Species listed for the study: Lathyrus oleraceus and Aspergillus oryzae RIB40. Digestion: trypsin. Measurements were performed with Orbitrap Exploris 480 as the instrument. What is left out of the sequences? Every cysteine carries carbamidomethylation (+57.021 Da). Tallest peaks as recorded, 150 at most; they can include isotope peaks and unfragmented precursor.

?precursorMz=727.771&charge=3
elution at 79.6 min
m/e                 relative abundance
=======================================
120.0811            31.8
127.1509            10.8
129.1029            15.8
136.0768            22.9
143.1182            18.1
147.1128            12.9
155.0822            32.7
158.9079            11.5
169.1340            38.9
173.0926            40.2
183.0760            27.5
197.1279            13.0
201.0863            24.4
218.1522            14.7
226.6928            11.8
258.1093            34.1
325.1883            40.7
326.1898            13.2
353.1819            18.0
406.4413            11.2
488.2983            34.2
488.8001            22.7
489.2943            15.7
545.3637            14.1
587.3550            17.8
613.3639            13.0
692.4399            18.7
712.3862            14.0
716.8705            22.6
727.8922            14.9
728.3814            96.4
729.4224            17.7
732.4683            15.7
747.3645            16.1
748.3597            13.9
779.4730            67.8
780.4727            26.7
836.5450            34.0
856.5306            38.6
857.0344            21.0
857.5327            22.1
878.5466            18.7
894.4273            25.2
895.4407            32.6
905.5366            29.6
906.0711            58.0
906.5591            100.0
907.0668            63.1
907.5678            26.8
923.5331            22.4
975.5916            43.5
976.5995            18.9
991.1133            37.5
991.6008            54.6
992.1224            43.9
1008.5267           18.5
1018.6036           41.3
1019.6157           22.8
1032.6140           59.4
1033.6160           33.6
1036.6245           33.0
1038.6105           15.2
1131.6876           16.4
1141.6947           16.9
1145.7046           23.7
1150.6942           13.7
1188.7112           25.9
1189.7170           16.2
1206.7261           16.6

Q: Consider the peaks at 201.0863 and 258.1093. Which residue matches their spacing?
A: Delta = 57.0230; match: glycine (G) (residue mass 57.0215).

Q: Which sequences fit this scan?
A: EAGIVTRPVILGPVSFLTLAK (99%)

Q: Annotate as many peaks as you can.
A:
779.4730 y7
1032.6140 y10
906.0711 y17^2
975.5916 y9
1018.6036 b10-H2O
173.0926 a2
169.1340 int(PV-CO)
856.5306 y16^2
991.1133 y19^2
488.2983 y9^2
258.1093 b3
1033.6160 y10 M+1
1036.6245 b10
155.0822 int(GP)
120.0811 F immonium
905.5366 b9-H2O
183.0760 b2-H2O
780.4727 y7 M+1
1188.7112 b12-H2O
201.0863 b2
1145.7046 y11
1019.6157 b10-H2O M+1
488.8001 y9^2 M+1
923.5331 b9
857.5327 y16^2 M+2
857.0344 y16^2 M+1
976.5995 y9 M+1
878.5466 y8
692.4399 y6
353.1819 b4-H2O
1206.7261 b12
1131.6876 b11-H2O
1189.7170 b12-H2O M+1
129.1029 y1-H2O
218.1522 y2
545.3637 y5
197.1279 int(PV)
147.1128 y1

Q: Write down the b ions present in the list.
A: b2, b3, b9, b10 and b12.

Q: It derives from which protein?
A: 5-methyltetrahydropteroyltriglutamate--homocysteine S-methyltransferase (AO090023000837, Q2UGH7, Aspergillus oryzae), residues 157 to 177.